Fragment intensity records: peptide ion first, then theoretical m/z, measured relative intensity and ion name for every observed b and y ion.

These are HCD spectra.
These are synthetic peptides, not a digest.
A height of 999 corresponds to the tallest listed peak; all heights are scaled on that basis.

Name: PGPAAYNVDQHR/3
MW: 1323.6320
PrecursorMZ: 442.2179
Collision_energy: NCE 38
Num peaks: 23
155.081 519 b2
156.593 40 y2^2
175.119 709 y1
220.622 11 y3^2
252.134 174 b3
312.178 253 y2
323.171 381 b4
327.670 12 y5^2
384.691 12 y6^2
394.208 758 b5
440.236 999 y3
466.223 31 y7^2
501.741 11 y8^2
537.260 60 y9^2
555.263 828 y4
557.272 243 b6
654.332 341 y5
671.315 61 b7
768.375 376 y6
770.383 19 b8
931.438 259 y7
1002.475 180 y8
1073.512 121 y9

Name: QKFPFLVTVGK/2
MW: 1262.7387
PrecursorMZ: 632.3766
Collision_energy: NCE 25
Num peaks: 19
147.113 36 y1
204.134 141 y2
257.161 103 b2
303.203 54 y3
404.229 403 b3
430.766 89 y8^2
503.319 107 y5
504.300 141 y9^2
559.324 18 b10^2
568.347 70 y10^2
616.403 80 y6
761.434 5 b6
763.471 70 y7
860.524 999 y8
961.551 5 b8
1007.592 595 y9
1060.619 16 b9
1117.641 11 b10
1135.687 5 y10

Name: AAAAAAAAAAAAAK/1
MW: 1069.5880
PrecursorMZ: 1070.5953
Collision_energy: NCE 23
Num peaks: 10
356.193 138 b5
427.230 139 b6
431.261 126 y5
498.267 206 b7
569.304 360 b8
640.341 601 b9
711.378 999 b10
782.416 867 b11
853.453 615 b12
924.490 464 b13

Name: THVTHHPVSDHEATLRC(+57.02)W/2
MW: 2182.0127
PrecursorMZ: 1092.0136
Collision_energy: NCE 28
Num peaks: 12
338.182 97 b3
439.230 192 b4
576.289 250 b5
713.348 862 b6
806.398 101 y6
909.469 97 b8
923.426 333 y15^2
972.960 471 y16^2
1072.499 556 y8
1111.528 368 b10
1470.679 999 y12
1607.738 239 y13

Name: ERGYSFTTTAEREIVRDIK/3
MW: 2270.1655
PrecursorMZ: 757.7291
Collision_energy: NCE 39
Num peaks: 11
147.113 999 y1
260.197 398 y2
286.151 226 b2
514.814 139 y8^2
531.325 105 y4
593.268 308 b5
740.336 236 b6
766.426 158 y13^2
841.384 118 b7
872.520 158 y7
883.476 153 y15^2

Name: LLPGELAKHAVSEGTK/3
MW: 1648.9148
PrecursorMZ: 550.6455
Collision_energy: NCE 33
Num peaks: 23
147.113 134 y1
227.175 168 b2
248.160 44 y2
305.182 123 y3
414.714 174 y8^2
434.225 29 y4
478.762 28 y9^2
514.280 42 y10^2
521.257 145 y5
570.822 81 y11^2
620.325 101 y6
635.344 76 y12^2
663.854 390 y13^2
691.362 183 y7
694.413 146 b7
712.381 999 y14^2
768.923 12 y15^2
828.421 182 y8
956.516 65 y9
959.567 9 b9
1027.553 52 y10
1140.637 19 y11
1326.701 6 y13

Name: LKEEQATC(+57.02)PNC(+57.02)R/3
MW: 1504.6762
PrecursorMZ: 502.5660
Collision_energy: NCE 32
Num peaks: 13
175.119 183 y1
242.186 33 b2
273.626 183 y4^2
335.150 87 y2
353.642 27 y5^2
371.229 20 b3
400.711 32 b7^2
449.193 82 y3
546.245 999 y4
699.367 43 b6
706.276 216 y5
800.415 31 b7
807.324 76 y6

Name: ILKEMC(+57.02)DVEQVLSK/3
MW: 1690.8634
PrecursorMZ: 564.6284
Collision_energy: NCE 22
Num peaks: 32
147.113 43 y1
227.175 251 b2
234.145 196 y2
287.682 16 y5^2
347.229 121 y3
352.203 47 y6^2
355.270 8 b3
388.196 73 b6^2
401.737 108 y7^2
445.709 293 b7^2
446.297 101 y4
459.251 18 y8^2
484.313 15 b4
495.243 182 b8^2
539.266 74 y9^2
559.765 101 b9^2
574.356 261 y5
604.786 8 y10^2
615.353 40 b5
623.794 101 b10^2
673.328 91 b11^2
703.398 775 y6
729.870 54 b12^2
733.355 999 y12^2
773.386 20 b13^2
775.384 28 b6
789.897 601 y13^2
802.467 135 y7
890.411 251 b7
917.494 125 y8
989.479 63 b8
1118.522 15 b9

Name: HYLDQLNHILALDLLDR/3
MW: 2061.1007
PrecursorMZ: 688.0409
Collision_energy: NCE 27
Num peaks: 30
175.119 156 y1
301.130 306 b2
403.230 20 y3
414.214 24 b3
511.246 999 b8^2
516.314 143 y4
529.241 71 b4
567.788 664 b9^2
589.848 122 y10^2
624.330 456 b10^2
631.341 154 y5
646.870 32 y11^2
657.299 30 b5
659.849 451 b11^2
716.391 81 b12^2
744.425 170 y6
767.441 100 y13^2
770.383 33 b6
773.904 118 b13^2
815.462 301 y7
824.954 115 y14^2
830.446 28 b14^2
881.497 446 y15^2
884.426 211 b7
928.546 866 y8
944.502 76 b16^2
963.028 349 y16^2
1021.485 71 b8
1041.630 190 y9
1134.569 37 b9

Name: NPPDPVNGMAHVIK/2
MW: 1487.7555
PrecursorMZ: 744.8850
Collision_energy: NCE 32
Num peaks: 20
147.113 81 y1
212.103 198 b2
260.197 144 y2
309.156 82 b3
359.265 80 y3
424.183 105 b4
496.324 87 y4
533.297 286 y10^2
565.756 27 b11^2
567.361 42 y5
590.811 39 y11^2
620.304 35 b6
639.337 180 y12^2
687.864 999 y13^2
755.423 105 y7
869.466 222 y8
968.535 53 y9
1065.587 630 y10
1180.614 117 y11
1277.667 539 y12

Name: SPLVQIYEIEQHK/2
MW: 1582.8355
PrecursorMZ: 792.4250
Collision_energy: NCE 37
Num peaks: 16
147.113 98 y1
185.092 535 b2
284.172 359 y2
298.176 999 b3
397.245 240 b4
412.230 141 y3
525.303 124 b5
541.273 191 y4
638.387 33 b6
654.357 165 y5
783.400 128 y6
946.463 415 y7
1059.547 215 y8
1187.605 120 y9
1286.674 135 y10
1399.758 43 y11

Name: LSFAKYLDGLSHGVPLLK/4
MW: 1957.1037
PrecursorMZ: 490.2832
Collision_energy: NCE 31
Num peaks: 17
147.113 298 y1
201.123 202 b2
260.197 128 y2
382.245 167 y7^2
425.761 141 y8^2
470.334 229 y4
510.814 155 y10^2
513.968 277 y14^3
537.647 101 y15^3
568.327 202 y11^2
586.670 614 y16^3
615.680 999 y17^3
624.869 196 y12^2
626.424 161 y6
706.401 366 y13^2
770.448 173 y14^2
793.422 93 b15^2

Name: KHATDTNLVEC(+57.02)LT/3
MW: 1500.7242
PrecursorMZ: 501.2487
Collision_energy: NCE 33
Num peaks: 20
120.066 999 y1
233.150 88 y2
266.161 35 b2
277.140 11 b5^2
327.664 13 b6^2
337.198 46 b3
384.685 197 b7^2
393.180 13 y3
438.246 33 b4
441.227 707 b8^2
490.762 315 b9^2
553.273 60 b5
555.283 251 b10^2
635.298 67 b11^2
654.321 35 b6
768.363 300 b7
881.448 333 b8
980.516 116 b9
1109.559 129 b10
1269.589 16 b11